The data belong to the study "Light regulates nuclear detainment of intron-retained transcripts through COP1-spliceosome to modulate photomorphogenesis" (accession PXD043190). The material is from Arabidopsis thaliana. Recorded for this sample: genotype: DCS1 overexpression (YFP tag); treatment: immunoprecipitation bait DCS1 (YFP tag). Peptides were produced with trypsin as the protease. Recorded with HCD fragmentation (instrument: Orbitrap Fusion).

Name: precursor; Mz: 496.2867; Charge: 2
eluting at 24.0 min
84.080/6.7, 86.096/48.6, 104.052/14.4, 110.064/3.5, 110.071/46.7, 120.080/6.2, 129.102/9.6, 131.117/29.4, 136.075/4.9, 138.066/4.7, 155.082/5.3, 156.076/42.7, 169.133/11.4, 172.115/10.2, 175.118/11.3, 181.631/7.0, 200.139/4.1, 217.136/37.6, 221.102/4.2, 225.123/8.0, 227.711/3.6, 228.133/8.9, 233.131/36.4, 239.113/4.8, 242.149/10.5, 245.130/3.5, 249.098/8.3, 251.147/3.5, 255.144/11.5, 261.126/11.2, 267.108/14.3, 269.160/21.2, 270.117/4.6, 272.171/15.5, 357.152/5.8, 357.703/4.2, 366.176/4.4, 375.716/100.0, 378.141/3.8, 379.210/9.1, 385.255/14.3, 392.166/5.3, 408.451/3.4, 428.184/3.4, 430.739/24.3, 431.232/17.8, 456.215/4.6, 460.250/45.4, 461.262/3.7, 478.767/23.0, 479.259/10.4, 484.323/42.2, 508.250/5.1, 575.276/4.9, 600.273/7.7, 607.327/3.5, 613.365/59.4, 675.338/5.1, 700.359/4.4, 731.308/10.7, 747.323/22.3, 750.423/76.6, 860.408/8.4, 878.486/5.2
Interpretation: LQHEVLPR - high, 99%
Precursor mass error: -2.2 ppm
Bond coverage: 7 of 7
Observed mass: 990.559 Da
Termini: one end was not made by the enzyme
Residues whose order the peaks leave open: none
Ion assignments: 86.096: imm L/I; 110.071: imm H; 175.118: y1; 225.123: b2-NH3; 239.113: int(HE-CO); 242.149: b2; 249.098: int(HE-H2O); 255.144: y2-NH3; 267.108: int(HE); 272.171: y2; 366.176: int(HEV); 375.716: y6++; 379.210: b3; 385.255: y3; 430.739: y7-H2O++; 431.232: y7-NH3++; 479.259: int(HEVL); 484.323: y4; 508.250: b4; 613.365: y5; 750.423: y6; 878.486: y7